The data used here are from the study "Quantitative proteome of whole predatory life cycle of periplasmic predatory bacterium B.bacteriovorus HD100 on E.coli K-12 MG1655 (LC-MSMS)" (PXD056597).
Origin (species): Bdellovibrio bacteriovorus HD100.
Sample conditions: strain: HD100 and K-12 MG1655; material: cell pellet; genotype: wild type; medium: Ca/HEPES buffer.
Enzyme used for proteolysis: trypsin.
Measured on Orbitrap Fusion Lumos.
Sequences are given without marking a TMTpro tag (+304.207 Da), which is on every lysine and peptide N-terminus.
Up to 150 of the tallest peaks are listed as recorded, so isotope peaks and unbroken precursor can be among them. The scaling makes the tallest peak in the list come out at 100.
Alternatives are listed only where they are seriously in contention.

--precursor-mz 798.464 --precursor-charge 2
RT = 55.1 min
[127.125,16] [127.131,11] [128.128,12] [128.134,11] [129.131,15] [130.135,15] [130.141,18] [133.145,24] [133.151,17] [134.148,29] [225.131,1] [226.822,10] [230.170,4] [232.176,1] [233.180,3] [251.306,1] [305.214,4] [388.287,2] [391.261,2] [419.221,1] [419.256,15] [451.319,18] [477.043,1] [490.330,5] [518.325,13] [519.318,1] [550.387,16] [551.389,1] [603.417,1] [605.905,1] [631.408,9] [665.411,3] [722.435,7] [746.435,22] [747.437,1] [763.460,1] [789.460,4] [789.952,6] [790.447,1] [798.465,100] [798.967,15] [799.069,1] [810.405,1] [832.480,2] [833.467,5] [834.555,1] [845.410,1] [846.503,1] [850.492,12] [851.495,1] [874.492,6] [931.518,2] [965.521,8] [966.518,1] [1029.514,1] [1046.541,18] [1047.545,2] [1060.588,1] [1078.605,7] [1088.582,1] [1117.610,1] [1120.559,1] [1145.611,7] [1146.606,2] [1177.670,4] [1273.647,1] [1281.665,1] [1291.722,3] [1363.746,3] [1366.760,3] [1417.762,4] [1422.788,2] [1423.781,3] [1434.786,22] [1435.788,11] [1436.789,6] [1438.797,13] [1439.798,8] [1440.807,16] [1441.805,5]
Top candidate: NVLDQGDVK
Match probability: 99%
Mods: only the fixed ones; Molecular formula: C57[13C]14H120N14[15N]4O22; Monoisotopic mass: 1594.9176 Da; Explained intensity: 79%; Cleavages seen: 8 of 8; Protein match: Tetratricopeptide repeat protein (Bd0831, Q6MPL8); Measured neutral mass: 1594.913 Da; Order not shown by the fragments: none
Labelled peaks:
127.125 reporter ion
127.131 reporter ion
128.128 reporter ion
128.134 reporter ion
129.131 reporter ion
130.135 reporter ion
130.141 reporter ion
133.145 reporter ion
133.151 reporter ion
134.148 reporter ion
305.214 tag ion
391.261 a1
419.256 b1
451.319 y1
490.330 a2
518.325 b2
550.387 y2
551.389 y2 M+1
603.417 a3
631.408 b3
665.411 y3
722.435 y4
746.435 b4
747.437 b4 M+1
789.460 parent-H2O++
789.952 parent-NH3++
790.447 parent-NH3++ M+1
798.465 parent++
798.967 parent++ M+1
832.480 y5-H2O
833.467 y5-NH3
846.503 a5
850.492 y5
851.495 y5 M+1
874.492 b5
931.518 b6
965.521 y6
966.518 y6 M+1
1029.514 b7-NH3
1046.541 b7
1047.545 b7 M+1
1060.588 y7-H2O
1078.605 y7
1117.610 a8
1145.611 b8
1146.606 b8 M+1
1177.670 y8